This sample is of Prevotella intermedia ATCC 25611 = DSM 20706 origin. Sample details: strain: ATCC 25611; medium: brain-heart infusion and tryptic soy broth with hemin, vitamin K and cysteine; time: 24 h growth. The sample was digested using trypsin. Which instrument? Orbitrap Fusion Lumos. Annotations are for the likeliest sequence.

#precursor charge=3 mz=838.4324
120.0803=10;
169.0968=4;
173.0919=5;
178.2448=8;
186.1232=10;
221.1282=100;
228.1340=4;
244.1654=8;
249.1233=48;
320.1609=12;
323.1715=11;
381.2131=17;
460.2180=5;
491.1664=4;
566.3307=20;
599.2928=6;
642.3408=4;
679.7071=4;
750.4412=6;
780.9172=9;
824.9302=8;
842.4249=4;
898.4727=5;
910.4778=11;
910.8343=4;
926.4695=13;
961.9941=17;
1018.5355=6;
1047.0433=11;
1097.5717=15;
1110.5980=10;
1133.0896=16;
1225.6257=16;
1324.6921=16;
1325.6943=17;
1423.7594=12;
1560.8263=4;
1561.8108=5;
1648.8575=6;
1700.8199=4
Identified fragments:
* 381.2131 = y3 +YAK
* 566.3307 = y4 +K(cam)
* 910.4778 = y7 +C(cam)AI
* 1110.5980 = y9 +SI
* 1225.6257 = y10 +D
* 1324.6921 = y11 +V
* 1423.7594 = y12 +V
* 1560.8263 = y13 +H
* 780.9172 = y13++
* 926.4695 = y16++ +GFS
* 961.9941 = y17++ +A
* 1018.5355 = y18++ +I
* 1047.0433 = y19++ +G
* 1097.5717 = y20++ +T
* 1133.0896 = y21++ +A
* 249.1233 = b2 +TF
* 320.1609 = b3 +A
* 460.2180 = b5-H2O
* 221.1282 = a2
* 173.0919 = AT internal
* 120.0803 = immonium F
* 1325.6943 = y11 isotope
Leading candidate: TFATGIAGFSHVVDSIC(cam)AIK(cam)YAK - 0.90
Mods: carbamidomethylation on C17 and carbamidomethylation on K20
Chemical formula: C114H177N29O33S
Error: -1.2 ppm
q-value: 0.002
Observed mass: 2512.275 Da
Residues the ladder does not order: T1-F2, G8-S10, S15-I16, C17-I19, Y21-K23